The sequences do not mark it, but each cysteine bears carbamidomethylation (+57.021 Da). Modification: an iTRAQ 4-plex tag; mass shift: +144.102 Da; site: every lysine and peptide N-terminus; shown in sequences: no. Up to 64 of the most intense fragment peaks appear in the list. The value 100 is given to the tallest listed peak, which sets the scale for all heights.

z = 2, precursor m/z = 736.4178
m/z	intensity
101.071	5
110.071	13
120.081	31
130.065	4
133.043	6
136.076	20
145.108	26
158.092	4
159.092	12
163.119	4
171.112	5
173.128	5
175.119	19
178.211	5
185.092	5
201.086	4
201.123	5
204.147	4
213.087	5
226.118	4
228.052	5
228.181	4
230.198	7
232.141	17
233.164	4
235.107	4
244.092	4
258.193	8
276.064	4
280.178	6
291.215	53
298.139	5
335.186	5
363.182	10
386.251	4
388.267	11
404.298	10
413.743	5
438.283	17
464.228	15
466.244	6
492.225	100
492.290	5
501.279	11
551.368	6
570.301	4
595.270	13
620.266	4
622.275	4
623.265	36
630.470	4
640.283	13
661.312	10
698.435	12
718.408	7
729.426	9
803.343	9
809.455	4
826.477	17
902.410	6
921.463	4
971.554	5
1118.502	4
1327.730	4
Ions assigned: y1 +K at 291.22 | y2 +F at 438.28 | y3 +L at 551.37 | y4 +F at 698.44 | y6 +CI at 971.55 | b1 +I at 258.19 | b2 +Q at 386.25 | b3 +D at 501.28 | b4 +C at 661.31 | b6 +IF at 921.46 | a1 at 230.20 | imm(Q) at 101.07 | imm(F) at 120.08 | imm(C(cam)) at 133.04 | cleaved tag at 145.11
Top hit: IQDCIFLFK [0.99]
Mods: only the fixed ones
Calculated monoisotopic mass: 1470.8148 Da
Taxon: Mus musculus
Measured neutral mass: 1470.821 Da

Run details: Species: Mus musculus. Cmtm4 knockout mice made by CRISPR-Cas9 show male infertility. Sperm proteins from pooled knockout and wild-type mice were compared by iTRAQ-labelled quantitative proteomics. Sample details: material: sperm; itraq mix: Cmtm4 knockout and wild type. The digestion used trypsin. Instrument = Q Exactive.